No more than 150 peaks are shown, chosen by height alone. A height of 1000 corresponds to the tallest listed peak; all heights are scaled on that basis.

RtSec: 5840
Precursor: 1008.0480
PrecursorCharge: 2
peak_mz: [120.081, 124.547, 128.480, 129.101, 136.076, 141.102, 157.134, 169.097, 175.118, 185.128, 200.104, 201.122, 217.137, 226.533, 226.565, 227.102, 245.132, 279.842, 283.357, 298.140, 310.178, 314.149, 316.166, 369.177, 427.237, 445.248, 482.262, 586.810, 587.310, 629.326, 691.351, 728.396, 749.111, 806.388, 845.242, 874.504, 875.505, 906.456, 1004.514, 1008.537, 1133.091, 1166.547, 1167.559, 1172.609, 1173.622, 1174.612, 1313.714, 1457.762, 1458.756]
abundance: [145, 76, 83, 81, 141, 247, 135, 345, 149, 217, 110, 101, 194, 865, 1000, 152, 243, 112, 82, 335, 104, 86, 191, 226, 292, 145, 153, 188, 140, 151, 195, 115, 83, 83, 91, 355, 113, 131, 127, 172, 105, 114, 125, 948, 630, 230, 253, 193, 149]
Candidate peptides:
* MLISIGSPENVPAFIEAVK (90%)
Formula: C92H151N21O27S; Calculated mass: 2014.0809 Da; Share of listed intensity explained: 20%; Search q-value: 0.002; Source protein: Citrate synthase (FOMPIDRAFT_133217, S8E8T8); Measured neutral mass: 2014.081 Da; Residues whose order the peaks leave open: M1-L2, I3-S4, G6-S7, P8-V11, P12-K19
Matched peaks: 120.081: immonium F, 129.101: y1-H2O, 217.137: a2, 245.132: b2, 427.237: b4-H2O, 445.248: b4, 874.504: y8, 875.505: y8+i, 1313.714: y12, 1457.762: y14, 1458.756: y14+i

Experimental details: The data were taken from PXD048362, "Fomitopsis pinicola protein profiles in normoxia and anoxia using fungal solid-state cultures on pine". The sample was obtained from Fomitopsis pinicola. Digestion protease: trypsin. MS/MS acquired on Orbitrap Exploris 480.